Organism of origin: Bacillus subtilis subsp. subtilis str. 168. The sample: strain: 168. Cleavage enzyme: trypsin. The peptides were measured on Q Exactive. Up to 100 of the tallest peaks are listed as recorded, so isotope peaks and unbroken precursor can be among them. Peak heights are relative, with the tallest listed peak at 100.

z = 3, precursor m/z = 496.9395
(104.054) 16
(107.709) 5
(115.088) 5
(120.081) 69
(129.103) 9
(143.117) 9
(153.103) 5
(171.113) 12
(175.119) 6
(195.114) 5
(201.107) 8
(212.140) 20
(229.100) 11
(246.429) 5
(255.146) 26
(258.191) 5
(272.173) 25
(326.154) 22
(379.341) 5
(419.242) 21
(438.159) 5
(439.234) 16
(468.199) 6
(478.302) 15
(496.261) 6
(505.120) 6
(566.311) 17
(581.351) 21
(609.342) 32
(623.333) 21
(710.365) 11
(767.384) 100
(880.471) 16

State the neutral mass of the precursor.
Subtract 1.00728 from the m/z and multiply the result by 3: 1487.797 Da.

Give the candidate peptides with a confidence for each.
IGLPPMIGSGFFPR
Probability correct: 0.99
Next best: nothing close

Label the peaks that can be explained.
- y7, 767.384
- immonium F, 120.081
- b6, 609.342
- y2-NH3, 255.146
- y2, 272.173
- internal PPM, 326.154
- y5, 623.333
- y3, 419.242
- a6, 581.351
- y4, 566.311
- immonium M, 104.054
- y8, 880.471
- b5, 478.302
- b2, 171.113
- internal PM, 229.100
- y6, 710.365
- a2, 143.117
- internal PM-CO, 201.107
- y1, 175.119
- internal PPMIG, 496.261
- internal PP, 195.114
- b2-H2O, 153.103

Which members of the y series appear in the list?
y1, y2, y3, y4, y5, y6, y7 and y8.